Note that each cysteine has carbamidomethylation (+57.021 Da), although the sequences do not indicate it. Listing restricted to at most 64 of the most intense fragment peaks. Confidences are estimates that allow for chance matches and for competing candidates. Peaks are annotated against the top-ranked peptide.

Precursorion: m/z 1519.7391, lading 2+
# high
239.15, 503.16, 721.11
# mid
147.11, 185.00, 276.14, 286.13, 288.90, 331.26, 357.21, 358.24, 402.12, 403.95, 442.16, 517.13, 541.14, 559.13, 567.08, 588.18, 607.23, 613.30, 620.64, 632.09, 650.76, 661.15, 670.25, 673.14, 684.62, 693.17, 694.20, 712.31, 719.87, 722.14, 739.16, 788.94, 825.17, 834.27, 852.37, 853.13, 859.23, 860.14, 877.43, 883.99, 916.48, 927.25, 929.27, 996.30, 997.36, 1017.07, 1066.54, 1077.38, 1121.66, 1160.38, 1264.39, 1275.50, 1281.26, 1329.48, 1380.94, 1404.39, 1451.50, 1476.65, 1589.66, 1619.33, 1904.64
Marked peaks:
  147.11 y1
  331.26 y3
  402.12 y4
  503.16 y5
  859.23 y8
  916.48 y9
  1160.38 y11
  1275.50 y12
  1404.39 y13
  276.14 b2
  403.95 b3
  567.08 b4
  739.16 b6
  852.37 b7
  721.11 b6-H2O
  834.27 b7-H2O
  1077.38 b9-NH3
First choice: DCQYTALLEDKILAEDEDGNEITALAK (confidence 0.99)
Chemical formula: C129H208N32O50S; Calculated mass: 3037.4438 Da; Matched intensity: 29%; Bond coverage: 14 of 26; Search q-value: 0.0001; Protein match: Putative major head protein (ORF122, F1D1E5); Position in protein: 131-157; Residues whose order the peaks leave open: D1-C2, T5-A6, L8-A14, E17-D18, N20-I22, L25-A26

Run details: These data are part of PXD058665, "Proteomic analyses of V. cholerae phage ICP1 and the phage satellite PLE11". Species listed for the study: Vibrio cholerae O1 biovar El Tor str. N16961 and Vibrio phage ICP1_2006_E. The study asks whether the phage satellite PLE11 builds hybrid tails from its own and ICP1 phage tail proteins. Purified virions from ICP1 infection of PLE-negative Vibrio cholerae (ICP1 virions) and of PLE11-positive V. cholerae (PLE11 virions) were analysed by gel-based proteomics to find their structural protein composition. Digestion enzyme: trypsin. Instrument: Orbitrap Fusion Lumos; fragmentation: HCD. Low-resolution MS/MS; allow 0.5 m/z on fragment masses.